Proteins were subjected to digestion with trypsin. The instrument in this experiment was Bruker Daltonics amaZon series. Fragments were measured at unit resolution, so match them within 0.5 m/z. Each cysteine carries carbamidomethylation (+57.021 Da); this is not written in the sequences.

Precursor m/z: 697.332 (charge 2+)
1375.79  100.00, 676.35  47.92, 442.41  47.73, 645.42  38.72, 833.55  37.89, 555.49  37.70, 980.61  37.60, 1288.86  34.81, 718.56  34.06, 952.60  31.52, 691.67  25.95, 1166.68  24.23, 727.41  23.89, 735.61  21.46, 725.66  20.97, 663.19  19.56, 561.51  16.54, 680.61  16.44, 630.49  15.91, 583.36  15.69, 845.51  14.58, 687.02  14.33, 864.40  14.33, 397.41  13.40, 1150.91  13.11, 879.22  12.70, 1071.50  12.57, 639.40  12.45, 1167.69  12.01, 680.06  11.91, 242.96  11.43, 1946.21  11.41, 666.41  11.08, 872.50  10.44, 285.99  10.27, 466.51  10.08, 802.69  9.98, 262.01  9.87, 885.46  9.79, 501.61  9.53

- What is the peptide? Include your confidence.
  VQDAFDYIAQHS (confidence 0.99)

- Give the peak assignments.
  b4-17 at 397.41, y4 at 442.41, y5 at 555.49, b5 at 561.51, b6 at 676.35, y6 at 718.56, y7 at 833.55, b8 at 952.60, y8 at 980.61, y10 at 1166.68, y10 M+1 at 1167.69, b11 at 1288.86

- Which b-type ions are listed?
  b5, b6, b8 and b11.